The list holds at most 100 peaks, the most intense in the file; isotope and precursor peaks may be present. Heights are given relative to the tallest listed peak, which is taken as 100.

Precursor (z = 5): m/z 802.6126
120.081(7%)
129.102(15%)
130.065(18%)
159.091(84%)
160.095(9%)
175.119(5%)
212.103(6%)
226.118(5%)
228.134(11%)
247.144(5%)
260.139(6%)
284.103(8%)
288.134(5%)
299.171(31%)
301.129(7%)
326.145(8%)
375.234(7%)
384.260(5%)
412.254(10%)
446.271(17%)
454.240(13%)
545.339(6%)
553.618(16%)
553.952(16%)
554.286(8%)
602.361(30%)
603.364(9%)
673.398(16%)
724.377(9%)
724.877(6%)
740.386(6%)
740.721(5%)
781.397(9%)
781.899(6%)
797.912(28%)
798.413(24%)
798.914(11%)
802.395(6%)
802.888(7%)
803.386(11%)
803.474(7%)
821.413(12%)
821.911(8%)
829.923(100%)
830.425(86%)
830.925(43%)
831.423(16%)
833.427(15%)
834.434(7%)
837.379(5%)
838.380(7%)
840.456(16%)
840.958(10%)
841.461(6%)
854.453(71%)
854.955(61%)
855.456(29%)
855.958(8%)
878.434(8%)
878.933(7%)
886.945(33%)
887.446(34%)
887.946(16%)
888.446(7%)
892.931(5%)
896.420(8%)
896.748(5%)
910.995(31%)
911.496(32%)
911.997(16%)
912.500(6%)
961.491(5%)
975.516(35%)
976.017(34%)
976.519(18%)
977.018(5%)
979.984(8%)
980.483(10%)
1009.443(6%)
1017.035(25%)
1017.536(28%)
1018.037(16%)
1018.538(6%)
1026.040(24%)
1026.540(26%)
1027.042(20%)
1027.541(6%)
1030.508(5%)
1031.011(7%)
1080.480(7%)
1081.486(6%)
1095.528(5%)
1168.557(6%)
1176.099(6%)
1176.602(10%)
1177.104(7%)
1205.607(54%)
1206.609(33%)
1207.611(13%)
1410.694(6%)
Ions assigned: imm. F 120.081 | imm. W 159.091 | imm. W isotope 160.095 | y1 175.119 | internal-NP 212.103 | b2 228.134 | internal-TW-CO 260.139 | internal-TW 288.134 | b3 299.171 | internal-WN 301.129 | internal-NPN 326.145 | y3 375.234 | a4 384.260 | b4 412.254 | y4 446.271 | internal-PNNK 454.240 | y5 545.339 | y15 3+ 553.618 | y15 3+ isotope 553.952 | y15 3+ 2nd isotope 554.286 | y6 602.361 | y6 isotope 603.364 | y7 673.398 | y13 2+ 724.377 | y13 2+ isotope 724.877 | y14 2+ 781.397 | y14 2+ isotope 781.899 | b15 2+ 797.912 | b15 2+ isotope 798.413 | b15 2+ 2nd isotope 798.914 | y15-NH3 2+ 821.413 | y15-NH3 2+ isotope 821.911 | y15 2+ 829.923 | y15 2+ isotope 830.425 | y15 2+ 2nd isotope 830.925 | y15 2+ 3rd isotope 831.423 | y8 833.427 | y8 isotope 834.434 | b16 2+ 854.453 | b16 2+ isotope 854.955 | b16 2+ 2nd isotope 855.456 | b16 2+ 3rd isotope 855.958 | y16-NH3 2+ 878.434 | y16-NH3 2+ isotope 878.933 | y16 2+ 886.945 | y16 2+ isotope 887.446 | y16 2+ 2nd isotope 887.946 | y16 2+ 3rd isotope 888.446 | b17 2+ 910.995 | b17 2+ isotope 911.496 | b17 2+ 2nd isotope 911.997 | b17 2+ 3rd isotope 912.500 | y9 961.491 | b18 2+ 975.516 | b18 2+ isotope 976.017 | b18 2+ 2nd isotope 976.519 | b18 2+ 3rd isotope 977.018 | y17 2+ 979.984 | y17 2+ isotope 980.483 | b19-H2O 2+ 1017.035 | b19-H2O 2+ isotope 1017.536 | b19-H2O 2+ 2nd isotope 1018.037 | b19-H2O 2+ 3rd isotope 1018.538 | b19 2+ 1026.040 | b19 2+ isotope 1026.540 | b19 2+ 2nd isotope 1027.042 | b19 2+ 3rd isotope 1027.541 | y18 2+ 1030.508 | y18 2+ isotope 1031.011 | b21 2+ 1176.099 | b21 2+ isotope 1176.602 | b21 2+ 2nd isotope 1177.104 | y11 1205.607 | y11 isotope 1206.609 | y11 2nd isotope 1207.611
Top hit: LNALKPDNRIESEGGLIETWNPNNKPFQC[+57.0215]AGVALSR
Posterior probability: 99%
Formula: C174H278N52O55S; Matched intensity: 88%; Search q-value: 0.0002; From protein: Glycinin G1 (GY1, P04776); Position in protein: 36-71; Measured neutral mass: 4008.027 Da; Order taken from the database: L1-N2, K5-G15, N24-K25, P26-F27, L34-S35

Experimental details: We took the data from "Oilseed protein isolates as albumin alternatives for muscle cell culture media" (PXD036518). Sample conditions: organism: Glycine max; material: soybean protein isolate; extract: alkaline extraction, acid precipitation, soluble at pH 7.2, ultrafiltration 3 kDa. Peptides were produced with trypsin as the protease. The fragmentation method was HCD, and the measurements were made on Orbitrap Exploris 480.